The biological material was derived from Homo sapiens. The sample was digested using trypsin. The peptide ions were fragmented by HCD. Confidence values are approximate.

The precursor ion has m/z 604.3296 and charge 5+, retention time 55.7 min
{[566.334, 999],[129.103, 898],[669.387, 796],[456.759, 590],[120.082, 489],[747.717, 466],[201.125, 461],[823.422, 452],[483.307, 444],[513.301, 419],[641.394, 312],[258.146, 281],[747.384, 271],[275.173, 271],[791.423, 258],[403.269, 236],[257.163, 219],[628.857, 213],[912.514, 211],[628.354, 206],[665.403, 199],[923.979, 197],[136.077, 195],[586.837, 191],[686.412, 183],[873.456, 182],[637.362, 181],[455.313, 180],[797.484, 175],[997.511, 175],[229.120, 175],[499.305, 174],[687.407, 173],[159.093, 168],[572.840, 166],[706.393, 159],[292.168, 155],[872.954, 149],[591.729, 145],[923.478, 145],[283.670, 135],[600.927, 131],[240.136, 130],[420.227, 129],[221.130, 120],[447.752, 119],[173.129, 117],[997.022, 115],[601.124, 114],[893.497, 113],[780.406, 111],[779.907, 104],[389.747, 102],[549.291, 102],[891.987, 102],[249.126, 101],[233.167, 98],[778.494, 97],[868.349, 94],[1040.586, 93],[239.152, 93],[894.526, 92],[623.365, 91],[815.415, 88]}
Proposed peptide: GRVGLWKDIFTVSM(ox)NEKFDLVYKQK
Match confidence: 0.99
Other candidates: none close
Molecular formula: C139H217N35O38S
Taxon: Homo sapiens
Neutral mass: 3016.612 Da
Fragment annotation: 120.082 Imm-F; 129.103 y1-18; 136.077 Imm-Y; 159.093 Imm-W; 173.129 int(TV-28); 201.125 int(TV); 221.130 int(FT-28); 229.120 int(DI); 249.126 int(FT); 257.163 y2-18; 258.146 y2-17; 275.173 y2; 283.670 y4(2+); 292.168 int(YK); 389.747 y6(2+); 403.269 y3; 420.227 int(YKQ); 447.752 b8-18(2+); 455.313 a5; 456.759 b8(2+); 483.307 b5; 513.301 b9(2+); 566.334 y4; 586.837 b10(2+); 600.927 parent-17(5+); 601.124 parent-17(5+) 13C; 628.354 b11-18(2+); 628.857 b11-18(2+) 13C; 637.362 b11(2+); 641.394 a6; 665.403 y5; 669.387 b6; 706.393 y11(2+); 747.384 b19(3+); 747.717 b19(3+) 13C; 778.494 y6; 779.907 y12(2+); 780.406 y12(2+) 13C; 791.423 y13-64(2+); 797.484 b7; 823.422 y13(2+); 872.954 y14(2+); 873.456 y14(2+) 13C; 912.514 b8; 923.478 y15(2+); 923.979 y15(2+) 13C; 997.022 y16(2+); 1040.586 y8